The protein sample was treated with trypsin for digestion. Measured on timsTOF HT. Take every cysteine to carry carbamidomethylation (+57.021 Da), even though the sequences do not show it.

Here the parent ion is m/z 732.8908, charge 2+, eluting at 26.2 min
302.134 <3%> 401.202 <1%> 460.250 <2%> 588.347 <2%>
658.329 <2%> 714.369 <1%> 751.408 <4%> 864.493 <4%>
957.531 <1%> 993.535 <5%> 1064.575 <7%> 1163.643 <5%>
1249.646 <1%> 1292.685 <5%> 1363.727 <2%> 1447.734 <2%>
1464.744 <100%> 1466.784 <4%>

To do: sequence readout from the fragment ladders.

Charge 2+ and m/z 732.8908 put the neutral mass of the precursor at 1463.767 Da.

y series | from C-terminus | start H2O + H+ (19.018):
y? 460.250: +441.232 = a gap of unknown composition
y? 588.347: +128.097 = K
y? 751.408: +163.061 = Y
y? 864.493: +113.085 = L/I
y? 993.535: +129.042 = E
y? 1064.575: +71.040 = A
y? 1163.643: +99.068 = V
y? 1292.685: +129.042 = E
y? 1363.727: +71.042 = A
Remainder from the last y ion to MH+: 101.05 = T

The b-ion series, read from the N-terminus, with a start of 1.007 (one proton):
b? 302.134: +301.127 = a gap of unknown composition
b? 401.202: +99.068 = V
b? 714.369: +313.167 = a gap of unknown composition

Together the steps give TAEVAELYK<441.232>, with each open stretch written as its mass. Any L could be I.

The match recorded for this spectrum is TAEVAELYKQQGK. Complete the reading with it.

QQGK accounts for the 441.232 gap (calc. 441.234).
Its calculated mass is 1463.762 Da, and the precursor gives 1463.767.

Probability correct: 0.99
Fragment matches: 460.250 = y4; 588.347 = y5; 751.408 = y6; 864.493 = y7; 993.535 = y8; 1064.575 = y9; 1163.643 = y10; 1292.685 = y11; 1363.727 = y12; 302.134 = b3; 401.202 = b4; 714.369 = b7